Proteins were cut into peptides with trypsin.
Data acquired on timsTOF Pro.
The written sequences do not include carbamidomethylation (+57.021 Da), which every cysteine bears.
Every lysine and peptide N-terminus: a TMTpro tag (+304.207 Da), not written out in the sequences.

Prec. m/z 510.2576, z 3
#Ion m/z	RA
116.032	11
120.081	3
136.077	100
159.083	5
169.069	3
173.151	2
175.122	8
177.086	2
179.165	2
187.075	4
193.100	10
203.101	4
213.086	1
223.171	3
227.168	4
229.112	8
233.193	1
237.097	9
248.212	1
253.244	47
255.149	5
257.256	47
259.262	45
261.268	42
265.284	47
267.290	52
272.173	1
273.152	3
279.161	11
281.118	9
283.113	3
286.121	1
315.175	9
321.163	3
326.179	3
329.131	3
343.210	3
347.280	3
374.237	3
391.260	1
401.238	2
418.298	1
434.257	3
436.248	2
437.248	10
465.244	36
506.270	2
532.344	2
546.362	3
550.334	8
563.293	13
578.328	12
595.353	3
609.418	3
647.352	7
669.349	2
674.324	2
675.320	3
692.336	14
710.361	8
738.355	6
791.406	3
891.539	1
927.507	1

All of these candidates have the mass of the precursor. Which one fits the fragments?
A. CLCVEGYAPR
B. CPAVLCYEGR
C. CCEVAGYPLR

Pick A, CLCVEGYAPR.

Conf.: near certain, 99%
Fragment ions:
136.077,immonium Y
175.122,y1
255.149,y2-NH3
272.173,y2
326.179,y3-NH3
343.210,y3
437.248,a1
465.244,b1
506.270,y4
550.334,a2
563.293,y5
578.328,b2
674.324,y6-H2O
675.320,y6-NH3
692.336,y6
710.361,a3
738.355,b3
791.406,y7